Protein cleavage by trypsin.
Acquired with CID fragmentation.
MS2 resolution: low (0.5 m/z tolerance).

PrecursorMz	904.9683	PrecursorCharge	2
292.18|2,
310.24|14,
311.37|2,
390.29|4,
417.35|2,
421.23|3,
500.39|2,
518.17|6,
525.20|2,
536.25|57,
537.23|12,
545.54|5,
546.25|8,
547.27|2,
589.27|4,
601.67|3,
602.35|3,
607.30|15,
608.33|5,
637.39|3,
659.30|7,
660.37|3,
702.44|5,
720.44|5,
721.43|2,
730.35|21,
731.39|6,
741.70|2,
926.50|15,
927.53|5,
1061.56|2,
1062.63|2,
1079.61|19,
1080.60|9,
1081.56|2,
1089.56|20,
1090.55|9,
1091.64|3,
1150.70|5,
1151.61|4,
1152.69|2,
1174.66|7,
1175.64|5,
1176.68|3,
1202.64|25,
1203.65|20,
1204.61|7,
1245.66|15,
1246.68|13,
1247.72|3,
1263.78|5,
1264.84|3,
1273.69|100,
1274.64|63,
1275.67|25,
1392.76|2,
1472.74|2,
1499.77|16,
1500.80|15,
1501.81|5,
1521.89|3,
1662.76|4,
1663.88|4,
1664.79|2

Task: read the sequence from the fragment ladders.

The precursor at m/z 904.9683 with charge 2+ has a neutral mass of 1807.922 Da.

From the C-terminus, the y series, with water plus one proton (19.018) as its origin:
y2 310.24: +291.22 = a gap that may be C(+57.02) + M, or K/Q + Y (this step gives no order)
y4 536.25: +226.01 = a gap that may be E + P, or L/I + L/I (this step gives no order)
y5 607.30: +71.05 = A
y6 720.44: +113.14 = L/I
y 1079.61: +359.17 = a gap (residues unknown)
y 1150.70: +71.09 = A
y 1263.78: +113.08 = L/I
y 1392.76: +128.98 = E
y 1521.89: +129.13 = E
Between the last y ion and the whole peptide (MH+): 287.04 = a gap that may be M + R, or T + W (this step gives no order)

b ions in order from the N-terminus, measured from a proton (1.007):
b 417.35: +416.34 = a gap (residues unknown)
b 546.25: +128.90 = E
b 659.30: +113.05 = L/I
b 730.35: +71.05 = A
b 926.50: +196.15 = a gap that may be P + V (this step gives no order)
b 1089.56: +163.06 = Y
b 1202.64: +113.08 = L/I
b 1273.69: +71.05 = A
b 1499.77: +226.08 = a gap that may be E + P, or L/I + L/I (this step gives no order)
b 1662.76: +162.99 = Y
MH+ less water exceeds the last b ion by 128.16, corresponding to K/Q

These singly charged ions give only part of the sequence: [gap 287.04]EELA[gap 196.15]YLA[gap 226.08]Y(K/Q). L stands for leucine or isoleucine, which have the same mass.

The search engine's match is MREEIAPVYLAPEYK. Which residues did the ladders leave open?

- MR: calculated 287.142, observed 287.04
- PV: calculated 196.121, observed 196.15
- PE: calculated 226.095, observed 226.08
Total: 1807.918 Da calculated, 1807.922 Da from the precursor.

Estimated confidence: very high, 99%
Explained peaks: 310.24 y2, 536.25 y4, 607.30 y5, 720.44 y6, 1079.61 y9, 1150.70 y10, 1263.78 y11, 1392.76 y12, 1521.89 y13, 417.35 b3, 546.25 b4, 659.30 b5, 730.35 b6, 926.50 b8, 1089.56 b9, 1202.64 b10, 1273.69 b11, 637.39 b11++, 1499.77 b13, 1662.76 b14, 292.18 y2-H2O, 421.23 y3-H2O, 589.27 y5-H2O, 1174.66 a10, 1245.66 y11-H2O or a11, 537.23 y4 isotope, 547.27 b4 isotope, 608.33 y5 isotope, 660.37 b5 isotope, 721.43 y6 isotope, 731.39 b6 isotope, 927.53 b8 isotope, 1080.60 y9 isotope, 1090.55 b9 isotope, 1151.61 y10 isotope, 1203.65 b10 isotope, 1264.84 y11 isotope, 1274.64 b11 isotope, 1500.80 b13 isotope, 1663.88 b14 isotope